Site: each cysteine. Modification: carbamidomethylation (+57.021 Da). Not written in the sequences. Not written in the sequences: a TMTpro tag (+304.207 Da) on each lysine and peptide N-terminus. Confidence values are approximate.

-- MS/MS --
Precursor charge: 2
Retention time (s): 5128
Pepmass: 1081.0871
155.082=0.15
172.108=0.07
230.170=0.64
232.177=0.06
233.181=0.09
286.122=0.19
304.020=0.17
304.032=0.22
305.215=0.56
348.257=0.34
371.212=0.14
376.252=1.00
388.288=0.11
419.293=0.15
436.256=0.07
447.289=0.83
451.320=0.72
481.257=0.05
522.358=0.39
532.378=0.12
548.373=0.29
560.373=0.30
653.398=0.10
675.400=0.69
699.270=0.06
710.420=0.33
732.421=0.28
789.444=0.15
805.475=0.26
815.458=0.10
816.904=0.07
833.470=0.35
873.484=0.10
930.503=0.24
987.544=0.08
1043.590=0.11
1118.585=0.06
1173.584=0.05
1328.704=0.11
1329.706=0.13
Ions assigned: 451.320 y1 +K | 522.358 y2 +A | 653.398 y3 +M | 710.420 y4 +G | 873.484 y5 +Y | 1043.590 y7 +IG | 1328.704 y10 +PGM | 376.252 b1 +A | 447.289 b2 +A | 560.373 b3 +L | 675.400 b4 +D | 732.421 b5 +G | 833.470 b6 +T | 987.544 b8 +PG | 1118.585 b9 +M | 815.458 b6-H2O | 348.257 a1 | 419.293 a2 | 532.378 a3 | 805.475 a6 | 155.082 PG internal | 286.122 PGM internal | 305.215 tag ion | 1329.706 y10 13C
Match: AALDGTPGMIGYGMAK (confidence 99%)
Modifications: only the fixed ones
Elemental formula: C83[13C]14H159N19[15N]4O27S2
Calculated monoisotopic mass: 2160.1568 Da
Precursor mass error: +1.3 ppm
Bond coverage: 13 of 15
Organism: Rattus norvegicus
Observed mass: 2160.160 Da
Residues whose order the peaks leave open: P7-G8, I10-G11

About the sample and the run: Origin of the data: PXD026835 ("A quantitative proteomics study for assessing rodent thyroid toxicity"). Sample source (organism): Rattus norvegicus. Sample conditions: strain: Wistar (RjHan:WI), male; material: liver; fraction: 1. Cleavage enzyme: trypsin. Run on Q Exactive HF, fragmented with HCD.